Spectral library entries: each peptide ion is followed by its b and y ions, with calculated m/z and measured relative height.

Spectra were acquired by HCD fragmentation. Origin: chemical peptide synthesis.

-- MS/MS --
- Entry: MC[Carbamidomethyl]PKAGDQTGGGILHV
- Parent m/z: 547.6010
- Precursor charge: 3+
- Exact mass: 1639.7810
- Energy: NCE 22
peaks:
[118.086:1] "y1"
[255.145:6] "y2"
[292.078:37] "b2"
[298.182:1] "y6 2+"
[326.692:1] "y7 2+"
[368.229:3] "y3"
[377.216:4] "y8 2+"
[380.659:1] "b7 2+"
[444.689:3] "b8 2+"
[495.213:4] "b9 2+"
[523.723:1] "b10 2+"
[538.335:2] "y5"
[552.234:1] "b11 2+"
[580.745:1] "b12 2+"
[595.356:7] "y6"
[626.836:2] "y13 2+"
[637.287:1] "b13 2+"
[645.285:1] "b6"
[652.378:21] "y7"
[675.362:100] "y14 2+"
[753.425:8] "y8"
[755.378:11] "y15 2+"
[760.312:2] "b7"
[881.484:1] "y9"
[888.370:3] "b8"
[989.418:1] "b9"
[1053.532:1] "y11"
[1124.569:1] "y12"

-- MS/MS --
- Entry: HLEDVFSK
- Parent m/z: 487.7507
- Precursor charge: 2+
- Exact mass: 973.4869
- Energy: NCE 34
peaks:
[147.113:55] "y1"
[234.145:94] "y2"
[251.150:100] "b2"
[380.193:13] "b3"
[381.213:49] "y3"
[480.282:24] "y4"
[495.220:78] "b4"
[594.288:83] "b5"
[595.309:26] "y5"
[724.351:46] "y6"
[741.357:28] "b6"
[828.389:6] "b7"
[837.435:43] "y7"

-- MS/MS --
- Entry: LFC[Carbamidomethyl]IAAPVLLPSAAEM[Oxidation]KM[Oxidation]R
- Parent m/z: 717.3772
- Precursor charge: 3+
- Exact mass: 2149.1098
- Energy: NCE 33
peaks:
[175.119:3] "y1"
[261.160:33] "b2"
[322.154:1] "y2"
[421.190:62] "b3"
[434.704:1] "y7 2+"
[450.249:2] "y3"
[478.220:2] "y8 2+"
[526.747:34] "y9 2+"
[534.274:4] "b4"
[583.289:12] "y10 2+"
[597.285:2] "y4"
[605.312:4] "b5"
[639.831:9] "y11 2+"
[676.349:7] "b6"
[689.365:2] "y12 2+"
[726.327:2] "y5"
[737.891:42] "y13 2+"
[773.401:13] "b7"
[773.410:13] "y14 2+"
[797.364:5] "y6"
[808.929:15] "y15 2+"
[865.471:5] "y16 2+"
[868.402:3] "y7"
[872.470:5] "b8"
[945.486:4] "y17 2+"
[955.434:5] "y8"
[985.554:2] "b9"
[988.506:67] "b18 2+"
[1052.486:100] "y9"
[1165.570:16] "y10"
[1278.654:7] "y11"
[1377.723:1] "y12"
[1474.776:7] "y13"

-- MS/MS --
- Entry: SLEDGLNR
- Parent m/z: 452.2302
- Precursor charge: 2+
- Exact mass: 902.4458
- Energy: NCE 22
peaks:
[175.119:2] "y1"
[201.123:53] "b2"
[230.137:1] "y4 2+"
[287.651:1] "y5 2+"
[289.162:6] "y2"
[330.166:8] "b3"
[352.172:5] "y6 2+"
[402.246:2] "y3"
[408.714:6] "y7 2+"
[445.193:3] "b4"
[459.267:15] "y4"
[502.214:1] "b5"
[574.294:35] "y5"
[615.298:1] "b6"
[703.337:100] "y6"
[729.341:1] "b7"
[816.421:1] "y7"

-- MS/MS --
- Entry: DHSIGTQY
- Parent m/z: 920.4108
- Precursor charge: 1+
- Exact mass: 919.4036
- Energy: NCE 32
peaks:
[253.093:100] "b2"
[310.140:9] "y2"
[340.125:91] "b3"
[453.209:15] "b4"
[468.209:3] "y4"
[510.231:19] "b5"
[581.293:4] "y5"
[611.278:10] "b6"
[668.325:2] "y6"
[739.337:10] "b7"
[805.384:3] "y7"

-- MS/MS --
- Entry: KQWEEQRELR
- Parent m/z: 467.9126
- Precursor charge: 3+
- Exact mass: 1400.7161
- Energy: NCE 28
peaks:
[175.119:10] "y1"
[222.124:8] "b3 2+"
[257.161:7] "b2"
[286.645:1] "b4 2+"
[287.177:1] "y4 2+"
[288.203:32] "y2"
[351.206:69] "y5 2+"
[415.728:19] "y6 2+"
[417.246:3] "y3"
[443.240:2] "b3"
[480.249:15] "y7 2+"
[493.246:1] "b7 2+"
[557.767:7] "b8 2+"
[572.283:2] "b4"
[573.289:99] "y8 2+"
[614.309:1] "b9 2+"
[637.318:100] "y9 2+"
[701.325:4] "b5"

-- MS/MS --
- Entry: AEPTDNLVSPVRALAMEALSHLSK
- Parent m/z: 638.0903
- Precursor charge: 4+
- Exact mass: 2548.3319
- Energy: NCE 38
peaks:
[147.113:26] "y1"
[201.087:74] "b2"
[234.145:32] "y2"
[347.229:41] "y3"
[378.224:10] "y7 2+"
[484.288:44] "y4"
[571.320:100] "y5"
[640.336:22] "b12 2+"
[684.404:56] "y6"
[755.441:54] "y7"
[811.956:41] "y15 2+"
[833.435:15] "b16 2+"
[855.472:98] "y16 2+"
[884.484:36] "y8"
[905.006:56] "y17 2+"
[961.548:10] "y18 2+"
[1076.083:22] "y20 2+"
[1086.561:12] "y10"
[1126.607:29] "y21 2+"

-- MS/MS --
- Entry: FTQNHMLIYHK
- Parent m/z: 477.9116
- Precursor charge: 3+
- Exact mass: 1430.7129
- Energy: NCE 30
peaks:
[147.113:28] "y1"
[249.123:15] "b2"
[284.172:34] "y2"
[314.646:7] "b5 2+"
[380.166:3] "b6 2+"
[402.725:2] "y6 2+"
[447.235:38] "y3"
[471.255:12] "y7 2+"
[528.276:21] "y8 2+"
[560.319:23] "y4"
[574.781:18] "b9 2+"
[592.306:19] "y9 2+"
[628.284:11] "b5"
[642.830:100] "y10 2+"
[673.403:29] "y5"
[759.324:3] "b6"
[804.444:23] "y6"
[872.408:3] "b7"
[941.503:12] "y7"
[985.492:3] "b8"
[1055.546:13] "y8"